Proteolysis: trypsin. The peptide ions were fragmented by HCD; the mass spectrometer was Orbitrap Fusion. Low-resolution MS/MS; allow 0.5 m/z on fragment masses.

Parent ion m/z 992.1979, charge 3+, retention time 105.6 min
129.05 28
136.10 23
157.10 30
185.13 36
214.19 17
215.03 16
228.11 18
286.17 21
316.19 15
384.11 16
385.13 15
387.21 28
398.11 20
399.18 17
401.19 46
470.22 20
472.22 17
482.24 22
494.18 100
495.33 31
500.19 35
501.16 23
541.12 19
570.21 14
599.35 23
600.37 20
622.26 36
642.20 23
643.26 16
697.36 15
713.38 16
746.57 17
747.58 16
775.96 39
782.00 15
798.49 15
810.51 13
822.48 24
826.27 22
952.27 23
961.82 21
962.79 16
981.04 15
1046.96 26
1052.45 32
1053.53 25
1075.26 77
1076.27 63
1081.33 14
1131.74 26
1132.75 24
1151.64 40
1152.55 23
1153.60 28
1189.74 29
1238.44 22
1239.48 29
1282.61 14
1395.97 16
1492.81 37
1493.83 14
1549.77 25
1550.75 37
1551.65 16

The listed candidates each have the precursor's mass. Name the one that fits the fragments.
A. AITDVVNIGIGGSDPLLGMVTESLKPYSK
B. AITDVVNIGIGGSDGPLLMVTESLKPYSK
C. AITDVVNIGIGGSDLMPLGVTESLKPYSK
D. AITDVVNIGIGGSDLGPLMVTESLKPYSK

It's D: AITDVVNIGIGGSDLGPLMVTESLKPYSK. Matched b and y ions stand at 21 for A, 21 for B, 20 for C and 23 for D.

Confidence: firm, 99%
Explained peaks: 494.18 = y4 | 1075.26 = y21 2+ | 401.19 = b4 | 1151.64 = y10 | 1492.81 = y13 | 185.13 = b2 | 622.26 = y5 | 500.19 = b5 | 1052.45 = y9 | 495.33 = y4 M+1 | 157.10 = a2 | 129.05 = y1-H2O | 1046.96 = y20 2+ | 1131.74 = y22 2+ | 1549.77 = y14 | 822.48 = y7 | 599.35 = b6 | 136.10 = Y immonium | 1152.55 = y10 M+1 | 482.24 = b5-H2O | 1238.44 = y24 2+ | 961.82 = b20 2+ or y18 2+ | 286.17 = b3 | 472.22 = a5 | 713.38 = b7 | 1395.97 = y27 2+ | 981.04 = y19-H2O 2+ | 1493.83 = y13 M+1 | 1282.61 = y11